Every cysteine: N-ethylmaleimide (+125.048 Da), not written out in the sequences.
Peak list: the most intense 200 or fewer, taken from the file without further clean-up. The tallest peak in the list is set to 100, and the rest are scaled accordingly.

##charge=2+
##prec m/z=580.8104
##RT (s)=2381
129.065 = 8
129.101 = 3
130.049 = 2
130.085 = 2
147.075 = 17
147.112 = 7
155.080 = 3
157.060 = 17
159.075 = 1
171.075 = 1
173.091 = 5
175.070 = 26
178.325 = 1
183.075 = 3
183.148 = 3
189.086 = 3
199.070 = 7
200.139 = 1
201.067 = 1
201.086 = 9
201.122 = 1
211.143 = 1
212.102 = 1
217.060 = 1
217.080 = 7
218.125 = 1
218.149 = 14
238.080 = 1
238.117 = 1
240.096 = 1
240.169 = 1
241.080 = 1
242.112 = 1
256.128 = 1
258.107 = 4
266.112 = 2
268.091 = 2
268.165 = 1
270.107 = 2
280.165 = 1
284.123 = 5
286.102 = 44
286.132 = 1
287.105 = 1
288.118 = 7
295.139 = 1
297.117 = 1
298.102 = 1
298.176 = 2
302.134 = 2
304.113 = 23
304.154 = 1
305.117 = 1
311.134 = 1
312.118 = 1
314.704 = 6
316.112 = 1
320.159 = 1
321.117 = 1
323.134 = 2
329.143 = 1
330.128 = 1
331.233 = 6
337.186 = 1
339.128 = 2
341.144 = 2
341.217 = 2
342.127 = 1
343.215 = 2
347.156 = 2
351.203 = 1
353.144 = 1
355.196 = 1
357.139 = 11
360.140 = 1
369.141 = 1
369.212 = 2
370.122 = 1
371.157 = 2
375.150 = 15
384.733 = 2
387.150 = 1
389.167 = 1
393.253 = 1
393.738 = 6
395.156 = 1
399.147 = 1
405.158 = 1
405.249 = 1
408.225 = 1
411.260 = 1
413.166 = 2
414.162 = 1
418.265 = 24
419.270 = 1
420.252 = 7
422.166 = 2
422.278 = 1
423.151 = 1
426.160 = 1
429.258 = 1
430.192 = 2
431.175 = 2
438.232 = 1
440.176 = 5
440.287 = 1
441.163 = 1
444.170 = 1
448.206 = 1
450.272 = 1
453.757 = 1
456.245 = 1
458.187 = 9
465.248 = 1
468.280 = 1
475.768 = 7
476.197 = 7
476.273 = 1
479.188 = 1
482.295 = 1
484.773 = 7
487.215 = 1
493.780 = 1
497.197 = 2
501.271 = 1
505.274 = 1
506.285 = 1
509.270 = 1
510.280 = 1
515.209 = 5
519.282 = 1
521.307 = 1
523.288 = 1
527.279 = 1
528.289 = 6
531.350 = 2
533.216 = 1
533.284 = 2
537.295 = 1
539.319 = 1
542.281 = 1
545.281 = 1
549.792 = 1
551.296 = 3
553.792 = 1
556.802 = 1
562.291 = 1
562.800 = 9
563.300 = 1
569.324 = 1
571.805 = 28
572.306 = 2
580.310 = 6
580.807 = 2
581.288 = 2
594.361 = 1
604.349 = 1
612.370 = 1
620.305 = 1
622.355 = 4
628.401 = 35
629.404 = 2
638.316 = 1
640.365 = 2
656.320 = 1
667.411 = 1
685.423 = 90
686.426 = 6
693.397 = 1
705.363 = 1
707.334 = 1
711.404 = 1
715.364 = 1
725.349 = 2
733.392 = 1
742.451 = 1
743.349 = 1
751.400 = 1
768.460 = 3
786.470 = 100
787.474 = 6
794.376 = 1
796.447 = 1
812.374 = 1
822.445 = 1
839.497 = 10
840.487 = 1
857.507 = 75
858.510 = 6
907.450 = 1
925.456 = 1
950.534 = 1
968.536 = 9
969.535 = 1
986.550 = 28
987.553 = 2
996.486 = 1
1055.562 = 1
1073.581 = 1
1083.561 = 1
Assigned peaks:
147.112 → y1 +K
218.149 → y2 +A
331.233 → y3 +I
418.265 → y4 +S
531.350 → y5 +I
628.401 → y6 +P
314.704 → y6^2+
685.423 → y7 +G
343.215 → y7^2+
786.470 → y8 +T
393.738 → y8^2+
857.507 → y9 +A
429.258 → y9^2+
986.550 → y10 +E
493.780 → y10^2+
1073.581 → y11 +S
537.295 → y11^2+
175.070 → b2 +SS
304.113 → b3 +E
375.150 → b4 +A
476.197 → b5 +T
533.216 → b6 +G
743.349 → b8 +PI
129.101 → y1-H2O
130.085 → y1-NH3
200.139 → y2-H2O
201.122 → y2-NH3
667.411 → y7-H2O
768.460 → y8-H2O
384.733 → y8-H2O^2+
839.497 → y9-H2O
840.487 → y9-NH3
420.252 → y9-H2O^2+
968.536 → y10-H2O
484.773 → y10-H2O^2+
1055.562 → y11-H2O
528.289 → y11-H2O^2+
157.060 → b2-H2O
286.102 → b3-H2O
357.139 → b4-H2O
458.187 → b5-H2O
515.209 → b6-H2O
725.349 → b8-H2O
812.374 → b9-H2O
925.456 → b10-H2O
147.075 → a2
347.156 → a4
715.364 → a8
571.805 → p-H2O^2+
580.807 → p^2+
155.080 → GP internal
159.075 → TG internal
173.091 → AT internal
183.075 → EA-H2O internal
183.148 → PI-CO internal
189.086 → SE-CO internal
199.070 → SE-H2O internal
201.086 → EA internal
211.143 → PI internal
217.080 → SE internal
238.117 → TGP-H2O internal
256.128 → TGP internal
268.165 → GPI internal
270.107 → SEA-H2O internal
280.165 → PIS-H2O internal
284.123 → EAT-H2O internal
288.118 → SEA internal
298.176 → PIS internal
302.134 → EAT internal
355.196 → GPIS internal
369.212 → TGPI internal
389.167 → SEAT internal
411.260 → PISI internal
482.295 → PISIA internal
287.105 → b3-H2O isotope
305.117 → b3 isotope
419.270 → y4 isotope
572.306 → p-H2O^2+ isotope
629.404 → y6 isotope
686.426 → y7 isotope
787.474 → y8 isotope
858.510 → y9 isotope
969.535 → y10-H2O isotope
987.553 → y10 isotope
Possible sequences:
* SSEATGPISIAK	secure
Formula: C49H85N13O19
Theoretical neutral mass: 1159.6085 Da
Precursor mass error: -1.9 ppm
Matched intensity: 83%
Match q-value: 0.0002
Order not fixed by the main ion series: none

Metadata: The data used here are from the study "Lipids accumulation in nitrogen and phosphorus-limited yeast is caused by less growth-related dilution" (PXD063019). Species listed for the study: Yarrowia lipolytica and Rhodotorula toruloides. Sample details: strain: IFO0880; material: cells; method: label-free data-dependent acquisition, Orbitrap Fusion Lumos. The digest was prepared with trypsin. Fragmentation was done with HCD.